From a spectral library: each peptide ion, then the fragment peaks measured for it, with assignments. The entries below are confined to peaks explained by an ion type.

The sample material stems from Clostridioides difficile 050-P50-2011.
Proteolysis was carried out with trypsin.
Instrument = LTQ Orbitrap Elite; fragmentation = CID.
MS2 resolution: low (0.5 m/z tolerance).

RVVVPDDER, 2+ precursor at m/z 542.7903
781.44:100 <b7+>
304.13:77 <y2+>
782.40:33 <b7+ M+1>
666.51:21 <b6+>
419.20:18 <y3+>
454.39:14 <b4+>
437.31:7 <b4-NH3+>
667.38:7 <b6+ M+1>
175.06:7 <y1+>
P(correct): 0.95